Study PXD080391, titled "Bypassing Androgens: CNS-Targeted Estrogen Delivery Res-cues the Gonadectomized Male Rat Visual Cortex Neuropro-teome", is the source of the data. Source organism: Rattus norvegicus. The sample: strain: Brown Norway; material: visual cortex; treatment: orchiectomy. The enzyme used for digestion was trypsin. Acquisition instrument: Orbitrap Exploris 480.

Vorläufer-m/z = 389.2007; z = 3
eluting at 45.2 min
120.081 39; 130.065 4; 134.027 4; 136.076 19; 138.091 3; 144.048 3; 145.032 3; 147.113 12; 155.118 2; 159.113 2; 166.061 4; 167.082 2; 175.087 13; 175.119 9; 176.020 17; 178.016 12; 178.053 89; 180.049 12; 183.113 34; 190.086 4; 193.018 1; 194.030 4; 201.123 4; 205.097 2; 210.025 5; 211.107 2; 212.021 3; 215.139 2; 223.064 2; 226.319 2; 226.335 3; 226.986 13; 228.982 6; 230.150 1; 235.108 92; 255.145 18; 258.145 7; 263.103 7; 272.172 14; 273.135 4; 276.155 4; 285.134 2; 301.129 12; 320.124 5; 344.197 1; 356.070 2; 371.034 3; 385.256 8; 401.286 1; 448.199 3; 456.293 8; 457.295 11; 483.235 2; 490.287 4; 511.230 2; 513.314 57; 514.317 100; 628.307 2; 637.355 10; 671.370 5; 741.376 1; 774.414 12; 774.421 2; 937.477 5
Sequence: EVYHFTLEK
Confidence: 99%
Mods: none; Calculated mass: 1164.5815 Da; Explained intensity: 16%; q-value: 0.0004; From protein: COP9 signalosome complex subunit 4 (Cops4, Q68FS2); Protein positions: 83-91; Precursor neutral mass: 1164.580 Da; Order not shown by the fragments: E1-V2, T6-L7
Peaks accounted for:
| m/z | ion |
|---|---|
| 120.08 | imm(F) |
| 136.08 | imm(Y) |
| 147.11 | y1 |
| 201.12 | a2 |
| 211.11 | b2-H2O |
| 258.15 | y2-H2O |
| 276.16 | y2 |
| 490.29 | y4 |
| 511.23 | b4-H2O |
| 637.36 | y5 |
| 774.41 | y6 |
| 937.48 | y7 |
Apparently also in the isolation window: DFGAIPR (2+), giving y1 175.12, b2 263.10, y2 272.17, b3 320.12, y3 385.26, y4 456.29, y5 513.31